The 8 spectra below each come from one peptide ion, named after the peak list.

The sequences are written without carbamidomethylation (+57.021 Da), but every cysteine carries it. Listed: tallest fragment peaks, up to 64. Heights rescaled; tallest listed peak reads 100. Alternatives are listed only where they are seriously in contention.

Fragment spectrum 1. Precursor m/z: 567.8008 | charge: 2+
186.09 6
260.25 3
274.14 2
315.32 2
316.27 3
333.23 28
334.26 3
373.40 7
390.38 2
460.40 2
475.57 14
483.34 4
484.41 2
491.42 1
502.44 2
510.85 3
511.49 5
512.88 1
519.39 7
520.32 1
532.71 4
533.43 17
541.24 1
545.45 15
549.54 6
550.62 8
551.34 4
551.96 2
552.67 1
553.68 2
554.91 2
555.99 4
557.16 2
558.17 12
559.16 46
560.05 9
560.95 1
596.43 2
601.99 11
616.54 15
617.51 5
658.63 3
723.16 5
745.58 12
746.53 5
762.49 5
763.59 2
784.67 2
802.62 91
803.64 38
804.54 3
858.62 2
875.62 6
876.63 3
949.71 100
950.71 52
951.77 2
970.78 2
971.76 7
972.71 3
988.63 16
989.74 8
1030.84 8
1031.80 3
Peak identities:
m/z 260.25: y2
m/z 616.54: y5
m/z 745.58: y6
m/z 802.62: y7
m/z 949.71: y8
m/z 475.57: y8²⁺
m/z 186.09: b2
m/z 333.23: b3
m/z 390.38: b4
m/z 519.39: b5
m/z 762.49: b7
m/z 875.62: b8
m/z 988.63: b9
m/z 315.32: b3-H2O
m/z 316.27: b3-NH3
m/z 559.16: prec-H2O²⁺
m/z 520.32: b5 13C
m/z 617.51: y5 13C
m/z 746.53: y6 13C
m/z 763.59: b7 13C
m/z 803.64: y7 13C
m/z 876.63: b8 13C
m/z 950.71: y8 13C
m/z 989.74: b9 13C
Best match: NAFGEGWLIK [very high, 99%]

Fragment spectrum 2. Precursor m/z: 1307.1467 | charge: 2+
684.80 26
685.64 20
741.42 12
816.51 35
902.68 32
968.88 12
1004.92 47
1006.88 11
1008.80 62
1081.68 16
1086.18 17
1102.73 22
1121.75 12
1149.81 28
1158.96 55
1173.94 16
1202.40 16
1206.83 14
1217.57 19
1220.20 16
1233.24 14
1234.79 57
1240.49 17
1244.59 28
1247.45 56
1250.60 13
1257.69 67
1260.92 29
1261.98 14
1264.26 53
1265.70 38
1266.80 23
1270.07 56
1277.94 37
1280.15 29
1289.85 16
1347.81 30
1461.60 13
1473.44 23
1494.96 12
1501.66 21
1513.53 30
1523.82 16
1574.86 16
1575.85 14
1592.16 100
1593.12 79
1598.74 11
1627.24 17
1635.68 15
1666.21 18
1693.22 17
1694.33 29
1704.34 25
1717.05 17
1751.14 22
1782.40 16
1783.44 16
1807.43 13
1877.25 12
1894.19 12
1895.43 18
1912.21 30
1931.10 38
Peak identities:
m/z 684.80: y6
m/z 902.68: y8
m/z 1260.92: y12
m/z 1347.81: y13
m/z 1494.96: y14
m/z 1592.16: y15
m/z 1693.22: y16
m/z 1894.19: y19
m/z 1158.96: y23²⁺
m/z 1912.21: b20-H2O
m/z 1261.98: y12 13C
m/z 1593.12: y15 13C
Best match: SPLYGTTSGGTPFSGSLTSMPLEGLR [high, 90%]

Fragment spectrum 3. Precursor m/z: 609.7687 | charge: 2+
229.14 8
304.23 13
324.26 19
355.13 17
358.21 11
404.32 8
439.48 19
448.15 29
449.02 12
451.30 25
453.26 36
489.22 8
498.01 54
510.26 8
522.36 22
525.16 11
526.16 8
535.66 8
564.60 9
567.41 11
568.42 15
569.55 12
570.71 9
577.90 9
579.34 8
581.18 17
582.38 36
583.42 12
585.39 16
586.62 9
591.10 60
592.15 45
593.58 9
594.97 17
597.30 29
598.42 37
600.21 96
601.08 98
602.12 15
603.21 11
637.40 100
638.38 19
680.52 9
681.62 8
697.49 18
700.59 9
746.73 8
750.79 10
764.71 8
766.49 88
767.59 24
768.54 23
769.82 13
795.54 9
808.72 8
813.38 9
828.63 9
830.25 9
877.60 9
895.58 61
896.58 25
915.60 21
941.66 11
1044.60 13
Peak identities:
m/z 304.23: y2
m/z 451.30: y3
m/z 522.36: y4
m/z 637.40: y5
m/z 766.49: y6
m/z 895.58: y7
m/z 498.01: y8²⁺
m/z 324.26: b3
m/z 453.26: b4
m/z 582.38: b5
m/z 697.49: b6
m/z 915.60: b8
m/z 1044.60: b9
m/z 601.08: prec-H2O²⁺
m/z 583.42: b5 13C
m/z 638.38: y5 13C
m/z 767.59: y6 13C
m/z 896.58: y7 13C
Best match: [Gln->pyro-Glu]-QLVEEDAM[Oxidation]ER [very high, 99%]

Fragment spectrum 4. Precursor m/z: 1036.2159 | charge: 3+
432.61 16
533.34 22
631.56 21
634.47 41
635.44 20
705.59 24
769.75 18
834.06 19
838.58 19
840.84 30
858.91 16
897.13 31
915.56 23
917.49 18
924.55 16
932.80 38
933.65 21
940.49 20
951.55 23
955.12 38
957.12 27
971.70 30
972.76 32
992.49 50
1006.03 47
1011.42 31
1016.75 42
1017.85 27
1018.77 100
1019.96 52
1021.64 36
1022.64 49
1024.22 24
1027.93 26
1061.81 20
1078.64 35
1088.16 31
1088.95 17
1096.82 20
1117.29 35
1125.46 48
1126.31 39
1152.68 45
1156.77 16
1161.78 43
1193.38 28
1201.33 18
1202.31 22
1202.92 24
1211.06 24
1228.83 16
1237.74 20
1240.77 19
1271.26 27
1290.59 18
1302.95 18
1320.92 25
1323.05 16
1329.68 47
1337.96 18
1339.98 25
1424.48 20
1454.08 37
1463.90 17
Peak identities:
m/z 432.61: y4
m/z 533.34: y5
m/z 634.47: y6
m/z 705.59: y7
m/z 932.80: y9
m/z 1061.81: y10
m/z 1337.96: y12
m/z 1096.82: y22²⁺
m/z 1125.46: y23²⁺
m/z 915.56: b10
m/z 972.76: b11
m/z 1088.16: b23²⁺
m/z 1156.77: y11-H2O
m/z 1320.92: y12-NH3
m/z 1329.68: b28-H2O²⁺
m/z 635.44: y6 13C
m/z 933.65: y9 13C
Best match: TLESSAVVAGGGAVEAALSVYLENLATTLGSR [high, 90%]

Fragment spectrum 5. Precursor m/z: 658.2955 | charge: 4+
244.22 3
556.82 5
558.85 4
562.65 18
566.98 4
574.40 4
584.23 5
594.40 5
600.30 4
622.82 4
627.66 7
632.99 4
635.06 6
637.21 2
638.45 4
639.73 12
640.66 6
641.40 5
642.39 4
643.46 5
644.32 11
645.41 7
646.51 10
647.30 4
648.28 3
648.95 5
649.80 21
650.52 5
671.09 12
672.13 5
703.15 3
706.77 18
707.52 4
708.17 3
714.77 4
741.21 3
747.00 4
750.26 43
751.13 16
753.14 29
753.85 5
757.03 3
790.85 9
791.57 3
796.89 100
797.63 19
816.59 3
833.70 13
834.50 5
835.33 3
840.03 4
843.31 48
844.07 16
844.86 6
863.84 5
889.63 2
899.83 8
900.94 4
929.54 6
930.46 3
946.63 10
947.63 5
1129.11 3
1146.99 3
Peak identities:
m/z 671.09: y12²⁺
m/z 706.77: y13²⁺
m/z 750.26: y14²⁺
m/z 843.31: y15²⁺
m/z 562.65: y15³⁺
m/z 899.83: y16²⁺
m/z 244.22: b2
m/z 946.63: b8
m/z 641.40: y5-H2O
m/z 703.15: b6-NH3
m/z 753.14: y20³⁺ or b20³⁺
m/z 947.63: b8 13C
Best match: NEMDDDLLWSASDDLGHGFHTVR [high, 90%]

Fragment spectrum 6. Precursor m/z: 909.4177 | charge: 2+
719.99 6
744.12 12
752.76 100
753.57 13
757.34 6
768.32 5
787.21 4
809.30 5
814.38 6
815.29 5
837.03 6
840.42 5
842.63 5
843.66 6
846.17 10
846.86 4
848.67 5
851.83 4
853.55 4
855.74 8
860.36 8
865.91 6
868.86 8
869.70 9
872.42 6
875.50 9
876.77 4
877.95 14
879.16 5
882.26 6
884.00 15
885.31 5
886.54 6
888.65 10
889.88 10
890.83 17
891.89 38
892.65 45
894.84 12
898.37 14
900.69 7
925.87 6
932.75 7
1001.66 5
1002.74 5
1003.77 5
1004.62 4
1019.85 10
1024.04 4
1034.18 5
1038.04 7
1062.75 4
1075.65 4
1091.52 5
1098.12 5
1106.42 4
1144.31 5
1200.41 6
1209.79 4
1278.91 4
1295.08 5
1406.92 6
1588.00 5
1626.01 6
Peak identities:
m/z 752.76: y14²⁺
m/z 886.54: b9
Best match: ADQPGAM[Oxidation]QASNWEALGR [high, 90%]

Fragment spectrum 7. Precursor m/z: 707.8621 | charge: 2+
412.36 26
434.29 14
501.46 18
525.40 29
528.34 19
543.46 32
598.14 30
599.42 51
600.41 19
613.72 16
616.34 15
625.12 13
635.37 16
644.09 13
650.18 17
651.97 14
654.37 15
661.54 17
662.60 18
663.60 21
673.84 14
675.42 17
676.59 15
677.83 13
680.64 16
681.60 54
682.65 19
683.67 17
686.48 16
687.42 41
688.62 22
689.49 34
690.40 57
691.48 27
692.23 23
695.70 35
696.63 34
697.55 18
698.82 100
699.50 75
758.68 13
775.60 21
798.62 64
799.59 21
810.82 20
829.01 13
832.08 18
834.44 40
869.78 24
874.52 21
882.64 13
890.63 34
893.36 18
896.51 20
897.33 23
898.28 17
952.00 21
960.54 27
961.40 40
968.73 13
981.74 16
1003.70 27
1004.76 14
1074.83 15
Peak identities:
m/z 434.29: y4
m/z 775.60: y8
m/z 890.63: y9
m/z 1003.70: y10
m/z 1074.83: y11
m/z 412.36: b4
m/z 525.40: b5
m/z 882.64: b9
m/z 981.74: b10
m/z 698.82: prec-H2O²⁺
m/z 1004.76: y10 13C
Best match: [Acetyl]-AQVAIDANGVESAK [high, 90%]

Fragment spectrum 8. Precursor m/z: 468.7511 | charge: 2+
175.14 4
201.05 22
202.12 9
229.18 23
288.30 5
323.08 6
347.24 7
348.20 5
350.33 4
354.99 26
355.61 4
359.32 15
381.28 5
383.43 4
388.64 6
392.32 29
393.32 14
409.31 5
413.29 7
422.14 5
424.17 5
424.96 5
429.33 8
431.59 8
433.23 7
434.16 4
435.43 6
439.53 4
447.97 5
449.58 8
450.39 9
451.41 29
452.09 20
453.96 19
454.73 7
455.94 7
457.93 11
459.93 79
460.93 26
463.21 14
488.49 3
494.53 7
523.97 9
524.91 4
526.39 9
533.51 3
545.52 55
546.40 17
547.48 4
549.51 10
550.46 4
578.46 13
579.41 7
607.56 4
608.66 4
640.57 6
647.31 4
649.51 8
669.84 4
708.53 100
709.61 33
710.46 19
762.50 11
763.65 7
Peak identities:
m/z 175.14: y1
m/z 288.30: y2
m/z 359.32: y3
m/z 545.52: y4
m/z 708.53: y5
m/z 354.99: y5²⁺
m/z 229.18: b2
m/z 392.32: b3
m/z 578.46: b4
m/z 649.51: b5
m/z 762.50: b6
m/z 459.93: prec-H2O²⁺
m/z 546.40: y4 13C
m/z 709.61: y5 13C
Best match: DLYWALR [very high, 98%]

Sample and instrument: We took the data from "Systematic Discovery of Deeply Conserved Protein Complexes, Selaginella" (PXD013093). The sample was sourced from Selaginella moellendorffii. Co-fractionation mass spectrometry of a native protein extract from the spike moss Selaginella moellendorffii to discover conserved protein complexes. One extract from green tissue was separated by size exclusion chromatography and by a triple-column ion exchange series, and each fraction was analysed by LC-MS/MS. Proteolysis was carried out with trypsin. The peptides were measured on Orbitrap Fusion Lumos. Low-resolution MS/MS; allow 0.5 m/z on fragment masses.